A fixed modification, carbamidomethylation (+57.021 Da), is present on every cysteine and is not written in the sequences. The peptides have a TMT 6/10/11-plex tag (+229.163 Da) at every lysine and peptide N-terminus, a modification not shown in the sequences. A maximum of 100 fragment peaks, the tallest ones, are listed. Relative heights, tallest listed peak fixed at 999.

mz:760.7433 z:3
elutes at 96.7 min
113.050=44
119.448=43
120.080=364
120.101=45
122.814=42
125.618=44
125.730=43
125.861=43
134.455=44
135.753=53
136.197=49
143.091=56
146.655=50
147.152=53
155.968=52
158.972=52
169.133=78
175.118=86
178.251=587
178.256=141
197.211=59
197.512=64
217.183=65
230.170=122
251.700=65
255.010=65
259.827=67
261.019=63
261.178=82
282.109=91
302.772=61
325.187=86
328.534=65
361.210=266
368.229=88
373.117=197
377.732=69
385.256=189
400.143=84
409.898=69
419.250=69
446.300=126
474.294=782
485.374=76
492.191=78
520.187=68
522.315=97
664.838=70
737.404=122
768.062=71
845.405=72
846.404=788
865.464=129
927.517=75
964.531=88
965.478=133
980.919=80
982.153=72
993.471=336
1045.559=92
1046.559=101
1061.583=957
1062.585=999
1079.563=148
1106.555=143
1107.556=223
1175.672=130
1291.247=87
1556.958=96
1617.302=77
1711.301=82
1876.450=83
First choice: MIPCDFLIPVQSQHPIR 0.99
PTMs: only the fixed ones; Theoretical neutral mass: 2279.2122 Da; Error: -1.8 ppm; Intensity explained: 59%; Backbone bonds with an ion: 12 of 16; Source protein: Glucose-6-phosphate isomerase (GPI, Q3ZBD7); Neutral mass: 2279.208 Da
Assigned peaks:
120.08 → imm(F)
175.12 → y1
230.17 → cleaved tag
325.19 → int(PVQ)
361.21 → b1
368.23 → y3-NH3
373.12 → int(PCD)
385.26 → y3
446.30 → a2
474.29 → b2
520.19 → int(PCDF)
522.32 → y4
737.40 → y6
846.40 → b5
865.46 → y7
964.53 → y8
965.48 → a6
993.47 → b6
1061.58 → y9
1062.59 → y9 M+1
1106.56 → b7

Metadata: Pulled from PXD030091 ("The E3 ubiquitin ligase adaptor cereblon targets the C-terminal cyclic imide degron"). Species in the dataset: Homo sapiens and Bos taurus. Conditions of this sample: material: eye lens; extract: tryptic peptides, high-pH reversed-phase fraction; fraction: 4. Protein digestion was performed with trypsin. Instrument used: Orbitrap Fusion Lumos. Fragmentation used: HCD.